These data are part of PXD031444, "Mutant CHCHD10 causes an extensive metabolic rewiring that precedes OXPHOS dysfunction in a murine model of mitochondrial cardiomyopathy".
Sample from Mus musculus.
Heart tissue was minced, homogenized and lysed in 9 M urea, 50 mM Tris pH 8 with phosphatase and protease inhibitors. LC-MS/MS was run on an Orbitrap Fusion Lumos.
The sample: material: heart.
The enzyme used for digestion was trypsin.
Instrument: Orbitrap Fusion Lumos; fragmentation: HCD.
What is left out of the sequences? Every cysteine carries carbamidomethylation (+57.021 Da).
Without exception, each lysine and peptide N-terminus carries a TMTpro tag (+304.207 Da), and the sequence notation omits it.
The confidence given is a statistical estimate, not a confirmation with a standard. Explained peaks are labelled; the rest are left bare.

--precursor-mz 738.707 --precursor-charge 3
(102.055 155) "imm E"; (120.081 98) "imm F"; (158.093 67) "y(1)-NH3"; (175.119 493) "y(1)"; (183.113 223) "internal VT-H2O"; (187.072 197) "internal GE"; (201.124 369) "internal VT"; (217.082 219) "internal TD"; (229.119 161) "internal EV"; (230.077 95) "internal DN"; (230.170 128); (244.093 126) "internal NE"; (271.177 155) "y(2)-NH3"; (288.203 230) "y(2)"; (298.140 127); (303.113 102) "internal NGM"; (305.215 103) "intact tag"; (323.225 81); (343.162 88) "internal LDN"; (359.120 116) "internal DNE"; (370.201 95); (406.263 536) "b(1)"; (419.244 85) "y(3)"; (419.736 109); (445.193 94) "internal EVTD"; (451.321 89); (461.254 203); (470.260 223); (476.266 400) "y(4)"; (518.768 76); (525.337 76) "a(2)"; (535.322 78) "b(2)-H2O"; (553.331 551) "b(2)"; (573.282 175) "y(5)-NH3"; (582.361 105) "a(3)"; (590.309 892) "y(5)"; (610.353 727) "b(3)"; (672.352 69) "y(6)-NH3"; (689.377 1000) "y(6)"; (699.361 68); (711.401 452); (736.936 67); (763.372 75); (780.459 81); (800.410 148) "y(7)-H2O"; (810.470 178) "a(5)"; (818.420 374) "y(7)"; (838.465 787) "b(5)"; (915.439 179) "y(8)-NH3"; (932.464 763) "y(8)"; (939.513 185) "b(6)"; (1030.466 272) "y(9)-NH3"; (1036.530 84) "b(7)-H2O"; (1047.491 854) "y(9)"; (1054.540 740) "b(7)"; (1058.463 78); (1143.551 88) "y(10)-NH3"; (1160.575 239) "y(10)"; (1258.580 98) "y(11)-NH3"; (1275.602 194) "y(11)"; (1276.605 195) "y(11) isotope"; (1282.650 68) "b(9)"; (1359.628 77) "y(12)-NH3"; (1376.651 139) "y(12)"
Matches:
1. TFGEVTDLDNEVNGMLR, confident
Chemical formula: C88[13C]7H153N23[15N]2O33S
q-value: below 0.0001
From protein: Laminin subunit gamma-1 (Lamc1, P02468)
Precursor neutral mass: 2213.099 Da